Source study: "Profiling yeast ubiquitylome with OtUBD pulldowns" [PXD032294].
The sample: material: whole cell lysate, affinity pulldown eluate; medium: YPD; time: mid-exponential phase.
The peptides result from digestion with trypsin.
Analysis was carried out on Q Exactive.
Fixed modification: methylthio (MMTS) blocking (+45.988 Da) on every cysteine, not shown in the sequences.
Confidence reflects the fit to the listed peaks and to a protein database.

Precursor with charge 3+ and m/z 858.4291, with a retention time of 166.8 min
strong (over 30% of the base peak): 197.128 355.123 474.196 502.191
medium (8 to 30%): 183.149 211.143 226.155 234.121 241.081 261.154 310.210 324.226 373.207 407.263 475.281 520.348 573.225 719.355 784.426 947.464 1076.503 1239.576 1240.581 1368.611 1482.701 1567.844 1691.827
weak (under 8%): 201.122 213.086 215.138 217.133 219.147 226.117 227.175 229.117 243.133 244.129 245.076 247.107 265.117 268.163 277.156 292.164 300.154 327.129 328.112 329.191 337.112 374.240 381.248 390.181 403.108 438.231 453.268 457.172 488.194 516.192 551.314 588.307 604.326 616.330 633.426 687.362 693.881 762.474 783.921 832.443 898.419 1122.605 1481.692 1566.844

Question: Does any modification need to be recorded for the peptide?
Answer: Yes, the peptide carries cyclisation to pyroglutamate on the N-terminus.

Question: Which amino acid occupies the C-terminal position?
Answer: Lysine, symbol K.

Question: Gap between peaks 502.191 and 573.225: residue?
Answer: A gap of 71.034 fits alanine (A), residue mass 71.037.

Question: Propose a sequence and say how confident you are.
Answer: [Gln->pyro-Glu]-QENFAPVLPIIEYEDLDETINK (confident)

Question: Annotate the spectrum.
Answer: 183.149 -> LP-CO internal, 197.128 -> PV internal, 201.122 -> DL-CO internal, 211.143 -> LP internal, 213.086 -> a2, 215.138 -> TI internal, 227.175 -> II internal, 229.117 -> DL internal, 241.081 -> b2, 243.133 -> IE internal, 244.129 -> y2-NH3, 245.076 -> ED internal, 261.154 -> y2, 268.163 -> APV internal, 310.210 -> PVL internal, 324.226 -> LPI internal, 327.129 -> a3, 337.112 -> b3-H2O, 355.123 -> b3, 374.240 -> y3, 381.248 -> APVL internal, 407.263 -> PVLP internal, 453.268 -> PIIE internal, 474.196 -> a4, 475.281 -> y4, 502.191 -> b4, 520.348 -> PVLPI internal, 573.225 -> b5, 604.326 -> y5, 616.330 -> PIIEY internal, 633.426 -> PVLPII internal, 719.355 -> y6, 832.443 -> y7, 947.464 -> y8, 1076.503 -> y9, 1239.576 -> y10, 1240.581 -> y10 13C, 1368.611 -> y11, 1481.692 -> y12, 1691.827 -> y14

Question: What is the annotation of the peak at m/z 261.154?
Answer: The peak at m/z 261.154 is y2: the last 2 residues (NK), charge 1+.